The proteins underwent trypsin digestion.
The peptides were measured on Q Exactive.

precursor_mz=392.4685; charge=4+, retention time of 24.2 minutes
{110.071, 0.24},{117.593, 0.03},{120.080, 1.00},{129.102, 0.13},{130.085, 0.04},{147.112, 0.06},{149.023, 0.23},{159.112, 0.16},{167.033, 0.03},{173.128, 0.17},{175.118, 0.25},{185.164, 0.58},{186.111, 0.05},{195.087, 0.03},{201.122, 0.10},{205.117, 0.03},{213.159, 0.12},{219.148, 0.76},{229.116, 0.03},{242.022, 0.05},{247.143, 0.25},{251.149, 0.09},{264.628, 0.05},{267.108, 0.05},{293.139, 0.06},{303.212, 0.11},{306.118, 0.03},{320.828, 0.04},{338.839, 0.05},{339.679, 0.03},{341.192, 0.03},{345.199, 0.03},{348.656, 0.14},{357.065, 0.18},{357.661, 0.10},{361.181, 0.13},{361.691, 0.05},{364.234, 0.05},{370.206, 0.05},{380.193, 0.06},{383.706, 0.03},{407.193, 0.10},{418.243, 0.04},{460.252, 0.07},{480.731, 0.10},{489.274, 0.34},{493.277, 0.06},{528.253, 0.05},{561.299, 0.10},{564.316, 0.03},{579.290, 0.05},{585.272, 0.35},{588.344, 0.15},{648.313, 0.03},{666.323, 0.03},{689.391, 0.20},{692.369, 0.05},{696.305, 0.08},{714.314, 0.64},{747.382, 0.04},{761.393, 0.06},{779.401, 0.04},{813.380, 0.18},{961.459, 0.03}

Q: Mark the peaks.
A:
489.274: y4+
247.143: b4++
110.071: immonium H
689.391: y6+
588.344: y5+
129.102: y1-H2O+
303.212: y2+
147.112: y1+
761.393: b8-H2O+
380.193: int(LHE)
493.277: b4+
692.369: b7+
364.234: b3+
418.243: y3+
130.085: y1-NH3+
779.401: b8+
564.316: b5+
345.199: y6++

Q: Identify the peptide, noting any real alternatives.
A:
#1 LLHEAGASVTVADRK	near certain
Probable co-eluting peptide: IVFVEGHSER (3+, m/z 391.54): y1+ 175.118, b2+ 213.159, y4+ 528.253, y5+ 585.272, y6+ 714.314, y7+ 813.380